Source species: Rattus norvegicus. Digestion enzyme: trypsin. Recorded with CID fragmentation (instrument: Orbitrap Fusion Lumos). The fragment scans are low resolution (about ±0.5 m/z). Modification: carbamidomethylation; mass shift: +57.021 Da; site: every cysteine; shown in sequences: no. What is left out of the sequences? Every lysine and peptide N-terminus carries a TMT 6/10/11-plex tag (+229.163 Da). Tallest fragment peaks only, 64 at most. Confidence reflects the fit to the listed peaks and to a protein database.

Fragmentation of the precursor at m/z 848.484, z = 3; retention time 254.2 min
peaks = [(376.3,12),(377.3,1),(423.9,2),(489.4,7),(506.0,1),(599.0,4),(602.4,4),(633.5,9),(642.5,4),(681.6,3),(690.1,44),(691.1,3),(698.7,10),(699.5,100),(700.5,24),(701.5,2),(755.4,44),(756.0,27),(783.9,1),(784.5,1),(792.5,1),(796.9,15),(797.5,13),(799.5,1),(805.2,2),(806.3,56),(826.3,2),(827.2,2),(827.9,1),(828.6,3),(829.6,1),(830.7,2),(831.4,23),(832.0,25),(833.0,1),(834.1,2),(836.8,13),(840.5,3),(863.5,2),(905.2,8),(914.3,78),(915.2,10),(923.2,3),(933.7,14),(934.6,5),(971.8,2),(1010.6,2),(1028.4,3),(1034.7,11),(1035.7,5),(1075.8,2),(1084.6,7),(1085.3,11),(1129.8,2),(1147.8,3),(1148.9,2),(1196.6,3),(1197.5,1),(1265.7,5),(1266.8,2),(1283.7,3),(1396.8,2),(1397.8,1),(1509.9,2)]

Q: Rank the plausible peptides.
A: {"LYVEEFDASLLTSFPLLK": 0.99}

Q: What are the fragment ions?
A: 376.3 = y1+, 377.3 = y1+ 13C, 423.9 = y5++, 489.4 = y2+, 602.4 = y3+, 633.5 = b9-H2O++, 642.5 = b9++, 681.6 = y4-H2O+, 690.1 = b10-H2O++, 698.7 = b10++, 699.5 = y4+, 700.5 = y4+ 13C, 755.4 = b11++, 796.9 = b12-H2O++, 806.3 = b12++, 828.6 = y5-H2O+, 829.6 = y5-H2O+ 13C, 832.0 = y13-H2O++, 840.5 = b13-H2O++, 863.5 = b5+, 914.3 = b14-H2O++, 923.2 = b14++, 933.7 = y6+, 934.6 = y6+ 13C, 971.8 = b15++, 1010.6 = b6+, 1028.4 = b16++, 1034.7 = y7+, 1035.7 = y7+ 13C, 1084.6 = b17++, 1147.8 = y8+, 1148.9 = y8+ 13C, 1196.6 = b8+, 1197.5 = b8+ 13C, 1265.7 = b9-H2O+, 1266.8 = b9-H2O+ 13C, 1283.7 = b9+, 1396.8 = b10+, 1397.8 = b10+ 13C, 1509.9 = b11+

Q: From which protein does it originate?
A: Glutathione S-transferase alpha-1 (Gsta1, P00502), residues 165 to 182; the same sequence is also encoded elsewhere (other genes: 2).

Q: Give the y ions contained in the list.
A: y1, y2, y3, y4, y5, y6, y7 and y8.

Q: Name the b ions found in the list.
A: b5, b6, b8, b9, b10, b11, b12, b14, b15, b16 and b17.

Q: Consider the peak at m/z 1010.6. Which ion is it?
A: You are looking at b6+ at m/z 1010.6, which corresponds to the first 6 residues (LYVEEF), charge 1+.